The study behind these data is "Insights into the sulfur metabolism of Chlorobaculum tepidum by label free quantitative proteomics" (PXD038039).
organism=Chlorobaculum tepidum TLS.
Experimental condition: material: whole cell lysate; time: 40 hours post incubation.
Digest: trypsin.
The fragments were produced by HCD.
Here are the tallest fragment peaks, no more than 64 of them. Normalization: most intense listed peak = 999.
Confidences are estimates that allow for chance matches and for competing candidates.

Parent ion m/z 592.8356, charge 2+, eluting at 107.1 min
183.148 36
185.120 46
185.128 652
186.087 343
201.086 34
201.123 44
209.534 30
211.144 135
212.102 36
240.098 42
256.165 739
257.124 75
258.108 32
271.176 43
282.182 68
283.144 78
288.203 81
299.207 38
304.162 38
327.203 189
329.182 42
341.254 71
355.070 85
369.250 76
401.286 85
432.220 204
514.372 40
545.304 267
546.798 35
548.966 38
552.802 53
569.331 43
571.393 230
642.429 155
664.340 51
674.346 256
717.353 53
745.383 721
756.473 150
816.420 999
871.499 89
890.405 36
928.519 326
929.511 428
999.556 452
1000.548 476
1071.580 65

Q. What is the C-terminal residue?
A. Arginine (R)

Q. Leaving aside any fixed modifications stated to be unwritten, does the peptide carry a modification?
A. No.

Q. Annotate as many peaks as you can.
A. 185.128 b2 | 201.086 internal AE | 240.098 internal GAE-H2O | 256.165 b3 | 258.108 internal GAE | 304.162 y2 | 327.203 internal AALA | 341.254 a4 | 369.250 b4 | 432.220 y4 | 545.304 y5 | 674.346 y6 | 745.383 y7 | 816.420 y8 | 929.511 y9 | 1000.548 y10 | 1071.580 y11

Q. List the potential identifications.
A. LAALAAELGAER
How sure: confident, 99%
Other possibilities: none

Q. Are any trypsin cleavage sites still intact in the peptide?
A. No.